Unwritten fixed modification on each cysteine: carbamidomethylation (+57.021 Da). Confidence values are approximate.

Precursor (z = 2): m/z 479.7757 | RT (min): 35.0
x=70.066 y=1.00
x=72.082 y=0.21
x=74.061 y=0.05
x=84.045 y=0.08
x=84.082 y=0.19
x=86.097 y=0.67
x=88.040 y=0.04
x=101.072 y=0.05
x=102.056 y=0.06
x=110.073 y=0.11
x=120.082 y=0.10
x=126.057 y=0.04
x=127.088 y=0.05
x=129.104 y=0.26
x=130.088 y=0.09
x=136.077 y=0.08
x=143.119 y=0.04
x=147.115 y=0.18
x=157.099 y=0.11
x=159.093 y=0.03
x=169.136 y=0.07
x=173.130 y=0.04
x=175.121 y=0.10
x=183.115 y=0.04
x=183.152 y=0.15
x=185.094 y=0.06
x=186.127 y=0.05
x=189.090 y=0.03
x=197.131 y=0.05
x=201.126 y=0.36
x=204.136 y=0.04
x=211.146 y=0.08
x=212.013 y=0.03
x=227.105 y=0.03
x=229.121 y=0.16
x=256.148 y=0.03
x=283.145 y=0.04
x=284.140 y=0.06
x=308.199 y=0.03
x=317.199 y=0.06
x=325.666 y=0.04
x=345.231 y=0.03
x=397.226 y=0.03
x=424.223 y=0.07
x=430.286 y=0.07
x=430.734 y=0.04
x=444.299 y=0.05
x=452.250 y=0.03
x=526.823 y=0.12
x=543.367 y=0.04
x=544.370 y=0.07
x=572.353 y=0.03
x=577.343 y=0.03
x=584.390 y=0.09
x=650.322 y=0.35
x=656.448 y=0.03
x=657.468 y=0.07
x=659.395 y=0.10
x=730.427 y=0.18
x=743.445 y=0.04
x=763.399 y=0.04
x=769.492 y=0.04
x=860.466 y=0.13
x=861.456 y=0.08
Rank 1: DLASQVGLR (0.85)
Mods: none
Molecular formula: C40H71N13O14
Cleavages seen: 6 of 8
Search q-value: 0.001
Precursor neutral mass: 957.537 Da
Peptide ends: one end was not made by the enzyme
Residues the ladder does not order: D1-L2, G7-L8
Peak identities:
imm(V) 72.08
imm(Q-NH3) 84.05
imm(L/I) 86.10
a1 88.04
imm(Q) 101.07
y1 175.12
a2 201.13
b2 229.12
y3 345.23
y4 444.30
y5 572.35
y6 659.40
y7 730.43

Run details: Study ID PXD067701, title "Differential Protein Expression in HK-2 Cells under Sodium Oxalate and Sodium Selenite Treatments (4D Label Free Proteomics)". Sample: Homo sapiens. Sample details: strain: HK-2; material: cells. Enzymatic digestion was performed using trypsin. Instrument and fragmentation method: Q Exactive, HCD.